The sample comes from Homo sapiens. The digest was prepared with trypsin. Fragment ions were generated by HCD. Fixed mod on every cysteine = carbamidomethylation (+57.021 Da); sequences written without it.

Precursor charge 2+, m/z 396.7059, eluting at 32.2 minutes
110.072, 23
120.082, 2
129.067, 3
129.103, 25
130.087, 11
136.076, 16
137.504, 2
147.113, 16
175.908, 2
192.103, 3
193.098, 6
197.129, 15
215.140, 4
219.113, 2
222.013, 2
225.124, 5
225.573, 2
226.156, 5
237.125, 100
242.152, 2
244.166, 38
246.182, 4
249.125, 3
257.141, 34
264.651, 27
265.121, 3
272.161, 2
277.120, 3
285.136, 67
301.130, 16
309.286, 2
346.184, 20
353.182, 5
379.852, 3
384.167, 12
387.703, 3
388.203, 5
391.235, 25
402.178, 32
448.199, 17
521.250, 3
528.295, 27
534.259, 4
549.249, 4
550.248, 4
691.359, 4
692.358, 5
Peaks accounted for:
110.072: immonium H
120.082: immonium F
129.103: y1-H2O
130.087: y1-NH3
136.076: immonium Y
147.113: y1
226.156: y2-H2O
237.125: a2
244.166: y2
257.141: internal HF-CO
264.651: y4 2+
265.121: b2
285.136: internal HF
301.130: internal YH
346.184: y5 2+
384.167: b3-H2O
387.703: parent-H2O 2+
391.235: y3
402.178: b3
448.199: internal YHF
521.250: a4
528.295: y4
549.249: b4
691.359: y5
Candidate sequences:
1. TYHFPK [99%]
Modified residues: none; Elemental formula: C39H53N9O9; Theoretical neutral mass: 791.3966 Da; Bond coverage: 5 of 5; Protein's organism: Homo sapiens